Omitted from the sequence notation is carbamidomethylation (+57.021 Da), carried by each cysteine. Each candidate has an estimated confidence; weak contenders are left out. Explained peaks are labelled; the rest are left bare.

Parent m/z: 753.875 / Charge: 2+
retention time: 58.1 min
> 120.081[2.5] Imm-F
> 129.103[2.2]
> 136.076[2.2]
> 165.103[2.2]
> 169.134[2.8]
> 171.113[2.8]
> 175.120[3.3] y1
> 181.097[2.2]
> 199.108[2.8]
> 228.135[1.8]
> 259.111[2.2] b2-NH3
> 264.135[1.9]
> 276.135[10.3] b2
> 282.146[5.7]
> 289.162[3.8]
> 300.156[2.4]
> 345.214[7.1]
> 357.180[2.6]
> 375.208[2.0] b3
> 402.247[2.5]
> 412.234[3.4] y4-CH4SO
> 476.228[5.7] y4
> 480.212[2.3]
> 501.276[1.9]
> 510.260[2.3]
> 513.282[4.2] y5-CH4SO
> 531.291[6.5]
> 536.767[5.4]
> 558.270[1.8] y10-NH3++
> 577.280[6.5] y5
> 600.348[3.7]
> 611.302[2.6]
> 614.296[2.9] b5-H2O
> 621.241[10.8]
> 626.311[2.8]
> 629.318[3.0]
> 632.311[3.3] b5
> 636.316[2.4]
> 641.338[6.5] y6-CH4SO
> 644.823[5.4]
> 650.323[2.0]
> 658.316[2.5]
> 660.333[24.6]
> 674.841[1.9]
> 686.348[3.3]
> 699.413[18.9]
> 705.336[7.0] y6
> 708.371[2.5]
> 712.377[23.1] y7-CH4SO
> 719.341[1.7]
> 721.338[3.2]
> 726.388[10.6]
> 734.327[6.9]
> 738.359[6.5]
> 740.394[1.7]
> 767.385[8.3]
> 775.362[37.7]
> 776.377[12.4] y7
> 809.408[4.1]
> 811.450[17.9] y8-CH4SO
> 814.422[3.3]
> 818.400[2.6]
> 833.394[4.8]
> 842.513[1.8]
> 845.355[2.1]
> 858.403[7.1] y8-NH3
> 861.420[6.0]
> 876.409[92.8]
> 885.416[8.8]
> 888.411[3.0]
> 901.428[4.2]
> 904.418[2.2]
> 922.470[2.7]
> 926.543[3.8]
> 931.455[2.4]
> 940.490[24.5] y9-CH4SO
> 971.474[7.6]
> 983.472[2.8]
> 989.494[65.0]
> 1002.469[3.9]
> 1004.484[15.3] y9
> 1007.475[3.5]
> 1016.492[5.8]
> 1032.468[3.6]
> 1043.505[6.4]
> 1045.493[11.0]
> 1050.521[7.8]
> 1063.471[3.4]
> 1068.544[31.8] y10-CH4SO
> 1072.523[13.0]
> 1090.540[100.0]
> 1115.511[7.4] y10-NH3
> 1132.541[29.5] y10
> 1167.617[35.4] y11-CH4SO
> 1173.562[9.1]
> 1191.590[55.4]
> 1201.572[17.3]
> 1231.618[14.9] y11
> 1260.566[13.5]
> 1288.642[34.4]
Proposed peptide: FQVQEVAQTPM[Oxidation]GR (fairly confident)
Modifications: oxidation on M11
Intensity explained: 28%
Bond coverage: 9 of 12
Protein match: Peptidase domain-containin Ubiquilin-4 (BN1205_095700, A0A125YU42)
Location: 148-160
Observed mass: 1505.735 Da
Likely interfering peptide: TDPTTLTDEEINR, 2+, precursor 752.86. Ions: 289.162 y2, 402.247 y3, 531.291 y4, 629.318 b6, 660.333 y5, 775.362 y6, 876.409 y7, 989.494 y8, 1090.540 y9, 1191.590 y10, 1288.642 y11

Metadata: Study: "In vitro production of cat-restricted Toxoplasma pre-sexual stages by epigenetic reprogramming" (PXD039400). Organisms in this study: Homo sapiens and Toxoplasma gondii RH. Sample conditions: strain: RH AP2XII-1 mAID / AP2XI-2 mAID; material: infected human foreskin fibroblast cells; genotype: AP2XII-1 and AP2XI-2 conditional double knockdown (auxin-inducible degron); treatment: indole-3-acetic acid (AP2 depletion); time: 48 h; medium: DMEM with 10% fetal bovine serum. Enzyme: trypsin. The mass spectrometer was Q Exactive HF.